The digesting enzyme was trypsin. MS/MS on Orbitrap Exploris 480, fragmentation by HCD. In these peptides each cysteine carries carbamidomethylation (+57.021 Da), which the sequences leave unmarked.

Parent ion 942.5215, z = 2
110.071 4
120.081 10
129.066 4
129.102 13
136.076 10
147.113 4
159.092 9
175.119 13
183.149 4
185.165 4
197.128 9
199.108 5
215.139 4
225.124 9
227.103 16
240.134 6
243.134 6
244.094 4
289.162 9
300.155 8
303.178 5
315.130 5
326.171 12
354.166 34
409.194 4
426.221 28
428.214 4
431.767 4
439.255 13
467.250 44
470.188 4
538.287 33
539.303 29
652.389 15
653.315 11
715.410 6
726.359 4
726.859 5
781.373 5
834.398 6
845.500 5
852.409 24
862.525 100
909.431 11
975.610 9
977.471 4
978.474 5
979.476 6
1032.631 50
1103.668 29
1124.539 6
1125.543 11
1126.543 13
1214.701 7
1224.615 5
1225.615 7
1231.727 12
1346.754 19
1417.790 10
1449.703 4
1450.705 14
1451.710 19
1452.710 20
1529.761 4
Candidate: (pyro)-QIELADQAGLPIIIHNR (confidence 0.99)
Error: +1.0 ppm | Share of listed intensity explained: 72% | Backbone bonds with an ion: 14 of 16 | Order not shown by the fragments: Q1-I2, P11-I12
Ion assignments: y1 = 175.12; y2 = 289.16; y3 = 426.22; y4 = 539.30; y5 = 652.39; y7 = 862.53; y8 = 975.61; y9 = 1032.63; y10 = 1103.67; y11 = 1231.73; y12 = 1346.75; y13 = 1417.79; b2 = 225.12; b3 = 354.17; b4 = 467.25; b5 = 538.29; b6 = 653.32; b7 = 781.37; b8 = 852.41; b9 = 909.43; y3-NH3 = 409.19; y7-NH3 = 845.50; y11-NH3 = 1214.70; b8-H2O = 834.40; a2 = 197.13; a3 = 326.17; a4 = 439.26; AG internal = 129.07; IE-CO internal = 215.14; IE internal = 243.13; DQ internal = 244.09; LAD internal = 300.16; ADQ internal = 315.13; LADQ internal = 428.21; H immonium = 110.07